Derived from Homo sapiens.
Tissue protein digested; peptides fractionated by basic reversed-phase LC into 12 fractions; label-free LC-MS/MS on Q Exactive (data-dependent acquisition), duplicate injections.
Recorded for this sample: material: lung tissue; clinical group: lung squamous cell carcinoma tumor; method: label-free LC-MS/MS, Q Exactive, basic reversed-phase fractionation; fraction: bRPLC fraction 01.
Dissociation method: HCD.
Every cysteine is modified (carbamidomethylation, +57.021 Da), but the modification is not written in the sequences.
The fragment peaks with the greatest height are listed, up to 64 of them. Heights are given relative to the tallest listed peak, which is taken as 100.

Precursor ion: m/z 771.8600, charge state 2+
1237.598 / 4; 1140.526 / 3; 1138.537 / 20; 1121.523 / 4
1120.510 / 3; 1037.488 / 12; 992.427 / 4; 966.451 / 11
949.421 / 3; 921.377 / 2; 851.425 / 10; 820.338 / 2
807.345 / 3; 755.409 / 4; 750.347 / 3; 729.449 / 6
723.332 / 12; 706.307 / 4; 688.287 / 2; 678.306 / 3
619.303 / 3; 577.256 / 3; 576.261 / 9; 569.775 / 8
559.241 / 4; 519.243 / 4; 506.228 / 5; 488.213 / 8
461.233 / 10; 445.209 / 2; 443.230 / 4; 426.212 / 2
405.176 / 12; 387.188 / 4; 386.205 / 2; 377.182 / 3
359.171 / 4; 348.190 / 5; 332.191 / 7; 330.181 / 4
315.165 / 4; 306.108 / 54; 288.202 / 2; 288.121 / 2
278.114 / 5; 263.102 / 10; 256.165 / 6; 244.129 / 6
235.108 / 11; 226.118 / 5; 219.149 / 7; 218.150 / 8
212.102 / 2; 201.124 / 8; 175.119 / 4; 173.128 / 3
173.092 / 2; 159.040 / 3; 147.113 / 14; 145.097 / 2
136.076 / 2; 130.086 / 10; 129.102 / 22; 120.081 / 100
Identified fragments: y1 at 147.113; y2 at 218.150; y3 at 332.191; y4 at 461.233; y5 at 576.261; y6 at 723.332; y7 at 851.425; y7²⁺ at 426.212; y8 at 966.451; y9 at 1037.488; y9²⁺ at 519.243; y10 at 1138.537; y10²⁺ at 569.775; y11 at 1237.598; y11²⁺ at 619.303; b1 at 159.040; b2 at 306.108; b3 at 405.176; b4 at 506.228; b5 at 577.256; y1-H2O at 129.102; y1-NH3 at 130.086; y2-NH3 at 201.124; y3-NH3 at 315.165; y4-H2O at 443.230; y6-NH3 at 706.307; y8-NH3 at 949.421; y10-H2O at 1120.510; y10-NH3 at 1121.523; b4-H2O at 488.213; b5-H2O at 559.241; a2 at 278.114; a3 at 377.182; int TA-CO at 145.097; int TA at 173.092; int FD-CO at 235.108; int DK at 244.129; int FD at 263.102; int TAD at 288.121; int FVT-H2O at 330.181; int FVT at 348.190; int VTAD at 387.188; Imm-F at 120.081
First choice: [Carbamyl]-DFVTADKFDENAK, probability 0.99
Modifications: carbamylation on the N-terminus; Formula: C67H99N17O25; Calculated monoisotopic mass: 1541.6998 Da; Mass error: +3.7 ppm; Intensity explained: 86%; Organism: Homo sapiens; Observed mass: 1541.705 Da